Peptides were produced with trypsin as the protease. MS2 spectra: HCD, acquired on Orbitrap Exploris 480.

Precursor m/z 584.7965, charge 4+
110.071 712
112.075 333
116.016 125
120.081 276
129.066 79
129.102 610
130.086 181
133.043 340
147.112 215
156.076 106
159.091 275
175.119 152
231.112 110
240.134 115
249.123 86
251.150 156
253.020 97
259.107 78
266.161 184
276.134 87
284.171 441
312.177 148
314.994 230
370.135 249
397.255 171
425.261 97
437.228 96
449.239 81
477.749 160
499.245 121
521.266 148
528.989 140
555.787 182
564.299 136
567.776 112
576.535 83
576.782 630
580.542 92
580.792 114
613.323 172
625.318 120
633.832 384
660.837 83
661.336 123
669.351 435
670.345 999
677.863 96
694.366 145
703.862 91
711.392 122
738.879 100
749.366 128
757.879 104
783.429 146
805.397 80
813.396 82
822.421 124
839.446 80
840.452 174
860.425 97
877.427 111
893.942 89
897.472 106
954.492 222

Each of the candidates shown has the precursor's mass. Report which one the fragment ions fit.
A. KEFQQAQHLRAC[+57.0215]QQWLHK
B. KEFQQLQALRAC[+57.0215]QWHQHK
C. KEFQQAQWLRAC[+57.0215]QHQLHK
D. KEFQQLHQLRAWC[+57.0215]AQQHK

It is A, KEFQQAQHLRAC[+57.0215]QQWLHK. Tally of matched b and y ions: 16 for A, 3 for B, 6 for C and 4 for D.

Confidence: 0.90
Peak identities:
147.112 y1 +K
284.171 y2 +H
397.255 y3 +L
711.392 y5 +QW
839.446 y6 +Q
670.345 y10²⁺
738.879 y11²⁺ +H
661.336 b5
860.425 b7 +AQ
499.245 b8²⁺ +H
555.787 b9²⁺ +L
633.832 b10²⁺ +R
669.351 b11²⁺ +A
749.366 b12²⁺ +C[+57.0215]
813.396 b13²⁺ +Q
877.427 b14²⁺ +Q
129.102 y1-H2O
130.086 y1-NH3
266.161 y2-H2O
694.366 y5-NH3
822.421 y6-NH3
893.942 y14-NH3²⁺
240.134 b2-H2O
625.318 b10-NH3²⁺
660.837 b11-NH3²⁺
580.542 parent-NH3⁴⁺
251.150 HL internal
276.134 FQ internal
437.228 WLH internal
110.071 immonium H
120.081 immonium F
133.043 immonium C(cam)
159.091 immonium W
580.792 parent-NH3⁴⁺ iso1
Probably co-isolated: ESGGGLGGMLHR/2 at m/z 585.79, with y1 175.119, y2 312.177, y3 425.261, y5 613.323, y7 783.429, y8 840.452, y9 897.472, y10 954.492